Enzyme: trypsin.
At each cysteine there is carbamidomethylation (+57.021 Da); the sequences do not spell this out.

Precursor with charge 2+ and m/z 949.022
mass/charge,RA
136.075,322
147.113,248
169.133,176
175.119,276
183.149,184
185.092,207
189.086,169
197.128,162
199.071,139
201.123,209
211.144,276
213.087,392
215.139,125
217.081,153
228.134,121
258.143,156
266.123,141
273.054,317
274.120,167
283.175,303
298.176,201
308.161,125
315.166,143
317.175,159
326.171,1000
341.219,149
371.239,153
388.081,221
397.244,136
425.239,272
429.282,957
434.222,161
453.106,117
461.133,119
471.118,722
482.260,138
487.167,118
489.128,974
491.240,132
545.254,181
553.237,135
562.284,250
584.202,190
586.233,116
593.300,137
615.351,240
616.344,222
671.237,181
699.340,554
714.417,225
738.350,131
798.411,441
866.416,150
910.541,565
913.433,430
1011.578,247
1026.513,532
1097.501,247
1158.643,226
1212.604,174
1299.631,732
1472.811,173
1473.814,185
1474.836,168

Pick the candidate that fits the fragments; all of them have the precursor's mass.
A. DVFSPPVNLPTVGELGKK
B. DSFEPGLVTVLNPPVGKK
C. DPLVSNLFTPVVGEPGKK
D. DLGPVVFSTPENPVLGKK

C (DPLVSNLFTPVVGEPGKK). Looking at matched b and y ions, we get 1 for A, 1 for B, 11 for C and 2 for D.

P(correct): 0.99
Interpreted peaks: 147.113 -> y1; 429.282 -> y4; 615.351 -> y6; 714.417 -> y7; 910.541 -> y9; 1011.578 -> y10; 1158.643 -> y11; 1472.811 -> y14; 213.087 -> b2; 326.171 -> b3; 425.239 -> b4; 308.161 -> b3-H2O; 185.092 -> a2; 298.176 -> a3; 397.244 -> a4; 283.175 -> int. PGK; 315.166 -> int. SNL; 482.260 -> int. PVVGE; 1473.814 -> y14 13C